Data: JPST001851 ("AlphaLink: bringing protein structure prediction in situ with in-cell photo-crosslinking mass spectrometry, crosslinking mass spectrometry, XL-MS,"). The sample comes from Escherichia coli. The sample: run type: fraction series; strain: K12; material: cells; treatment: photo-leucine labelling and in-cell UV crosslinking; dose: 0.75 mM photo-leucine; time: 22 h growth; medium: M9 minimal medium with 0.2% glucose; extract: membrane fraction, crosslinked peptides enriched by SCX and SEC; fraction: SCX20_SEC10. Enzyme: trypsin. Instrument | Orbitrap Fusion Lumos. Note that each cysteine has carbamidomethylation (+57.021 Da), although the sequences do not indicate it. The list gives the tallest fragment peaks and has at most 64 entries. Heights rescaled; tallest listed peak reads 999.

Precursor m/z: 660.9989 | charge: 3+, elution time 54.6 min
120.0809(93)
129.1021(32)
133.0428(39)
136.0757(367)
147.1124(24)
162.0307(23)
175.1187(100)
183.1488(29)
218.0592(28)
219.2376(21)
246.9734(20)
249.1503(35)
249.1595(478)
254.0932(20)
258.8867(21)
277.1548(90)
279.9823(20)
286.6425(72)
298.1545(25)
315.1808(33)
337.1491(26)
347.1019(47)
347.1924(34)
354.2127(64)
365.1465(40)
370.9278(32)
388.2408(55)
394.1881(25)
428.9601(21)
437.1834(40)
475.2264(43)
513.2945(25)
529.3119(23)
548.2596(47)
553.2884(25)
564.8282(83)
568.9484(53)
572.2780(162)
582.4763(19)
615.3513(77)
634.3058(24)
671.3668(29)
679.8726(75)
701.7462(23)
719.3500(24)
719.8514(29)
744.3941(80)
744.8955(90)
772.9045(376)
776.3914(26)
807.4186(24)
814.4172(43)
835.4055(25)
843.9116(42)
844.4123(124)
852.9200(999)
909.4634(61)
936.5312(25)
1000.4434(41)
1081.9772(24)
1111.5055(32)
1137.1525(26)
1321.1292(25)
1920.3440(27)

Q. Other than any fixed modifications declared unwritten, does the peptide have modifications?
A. No modifications to list.

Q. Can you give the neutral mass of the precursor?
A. 1979.975 Da [(m/z − 1.00728) × 3].

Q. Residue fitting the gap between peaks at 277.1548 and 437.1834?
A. Here the gap is 160.0286, a match for cysteine (C) with carbamidomethylation with its residue mass of 160.0306.

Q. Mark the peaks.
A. 175.1187: y1 +R | 388.2408: y3 +GR | 529.3119: y9++ | 564.8282: y10++ +A | 615.3513: y11++ +T | 679.8726: y12++ +E | 744.3941: y13++ +E | 772.9045: y14++ +G | 852.9200: y15++ +C | 568.9484: y15+++ | 909.4634: y16++ +I | 277.1548: b2 +YI | 437.1834: b3 +C | 814.4172: y7-NH3 | 843.9116: y15-H2O++ | 844.4123: y15-NH3++ | 249.1595: a2 | 218.0592: internal CG | 347.1019: internal CGE | 133.0428: imm C(cam) | 136.0757: imm Y | 744.8955: y13++ iso1

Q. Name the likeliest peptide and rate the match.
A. YICGEETALINSLEGRR
P(correct): 99%